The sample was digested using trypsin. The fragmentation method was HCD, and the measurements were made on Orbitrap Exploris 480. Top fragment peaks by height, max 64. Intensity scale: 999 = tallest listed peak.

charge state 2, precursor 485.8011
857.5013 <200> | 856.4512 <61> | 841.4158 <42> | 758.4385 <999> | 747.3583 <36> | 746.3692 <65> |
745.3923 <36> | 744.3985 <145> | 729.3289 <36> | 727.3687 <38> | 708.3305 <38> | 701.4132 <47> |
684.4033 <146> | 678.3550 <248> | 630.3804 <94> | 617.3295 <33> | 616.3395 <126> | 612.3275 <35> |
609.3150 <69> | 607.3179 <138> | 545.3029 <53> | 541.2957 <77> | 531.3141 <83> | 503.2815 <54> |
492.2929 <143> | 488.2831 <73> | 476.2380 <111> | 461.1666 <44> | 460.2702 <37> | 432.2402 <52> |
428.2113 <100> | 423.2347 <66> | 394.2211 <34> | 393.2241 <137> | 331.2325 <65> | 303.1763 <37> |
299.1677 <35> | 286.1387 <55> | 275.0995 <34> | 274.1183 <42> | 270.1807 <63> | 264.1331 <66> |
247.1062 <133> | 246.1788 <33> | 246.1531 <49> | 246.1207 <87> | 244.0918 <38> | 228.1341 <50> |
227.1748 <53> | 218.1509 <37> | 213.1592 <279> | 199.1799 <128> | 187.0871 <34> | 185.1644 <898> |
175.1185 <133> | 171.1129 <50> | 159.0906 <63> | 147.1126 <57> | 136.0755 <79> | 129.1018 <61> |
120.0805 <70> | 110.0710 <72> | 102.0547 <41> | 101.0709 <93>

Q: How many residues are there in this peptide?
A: 10 residues long.

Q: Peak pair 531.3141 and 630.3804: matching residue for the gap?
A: A residue mass of 99.0684, that of valine (V), matches the observed gap of 99.0663.

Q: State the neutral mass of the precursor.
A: It comes to 969.588 Da, via (m/z − 1.00728) × 2.

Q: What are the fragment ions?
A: y1 (147.1126) | y2 (218.1509) | y3 (331.2325) | y4 (460.2702) | y5 (531.3141) | y6 (630.3804) | y7 (701.4132) | y8 (758.4385) | y9 (857.5013) | b2 (213.1592) | b3 (270.1807) | y1-H2O (129.1018) | a2 (185.1644) | internal AV (171.1129) | internal VGA (228.1341) | immonium E (102.0547)

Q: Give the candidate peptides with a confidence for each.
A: IVGAVAEIAK, 0.99
Further peaks fit a co-eluting peptide: QYADVFAR [z=2] - y1 (175.1185) | y2 (246.1531) | y3 (393.2241) | y4 (492.2929) | y5 (607.3179) | y6 (678.3550) | y7 (841.4158)